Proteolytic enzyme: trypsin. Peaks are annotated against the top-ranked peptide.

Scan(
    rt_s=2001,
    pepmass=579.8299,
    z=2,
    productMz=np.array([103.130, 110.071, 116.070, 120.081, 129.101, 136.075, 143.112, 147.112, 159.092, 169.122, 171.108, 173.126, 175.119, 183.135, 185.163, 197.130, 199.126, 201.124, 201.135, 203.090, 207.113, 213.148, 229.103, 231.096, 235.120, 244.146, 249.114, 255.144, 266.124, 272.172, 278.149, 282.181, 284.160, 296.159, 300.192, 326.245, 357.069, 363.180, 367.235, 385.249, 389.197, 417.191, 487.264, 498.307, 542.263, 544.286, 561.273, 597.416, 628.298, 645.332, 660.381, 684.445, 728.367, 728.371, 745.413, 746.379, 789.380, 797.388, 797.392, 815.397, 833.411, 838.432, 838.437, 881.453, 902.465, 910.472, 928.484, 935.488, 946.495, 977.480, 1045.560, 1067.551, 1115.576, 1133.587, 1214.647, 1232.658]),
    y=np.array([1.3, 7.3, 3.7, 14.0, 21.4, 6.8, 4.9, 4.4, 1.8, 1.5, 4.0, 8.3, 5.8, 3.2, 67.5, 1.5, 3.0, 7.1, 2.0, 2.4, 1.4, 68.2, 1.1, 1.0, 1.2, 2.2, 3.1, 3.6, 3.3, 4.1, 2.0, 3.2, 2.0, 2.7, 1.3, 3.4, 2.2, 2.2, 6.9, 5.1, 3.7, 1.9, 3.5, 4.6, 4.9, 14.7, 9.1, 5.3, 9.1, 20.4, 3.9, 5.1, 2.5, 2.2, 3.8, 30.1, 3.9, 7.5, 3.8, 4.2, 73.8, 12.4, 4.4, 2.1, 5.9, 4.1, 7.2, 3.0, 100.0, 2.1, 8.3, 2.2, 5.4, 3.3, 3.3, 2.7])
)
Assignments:
- 175.119: y1+
- 185.163: a2+
- 201.124: internal LS
- 255.144: y2-NH3+
- 272.172: y2+
- 282.181: internal VLS-H2O
- 300.192: internal VLS
- 326.245: b3+
- 487.264: y4+
- 544.286: y5+
- 645.332: y6+
- 728.367: y7-H2O+
- 746.379: y7+
- 815.397: y8-H2O+
- 833.411: y8+
- 928.484: y9-H2O+
- 946.495: y9+
- 1045.560: y10+
Peptide candidates:
* IVLSTTGNTPR 0.99
PTMs: none | Formula: C49H87N15O17 | Theoretical neutral mass: 1157.6404 Da | Backbone bonds with an ion: 9 of 10 | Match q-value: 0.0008 | Peptide ends: one end was not made by the enzyme | Order taken from the database: N8-T9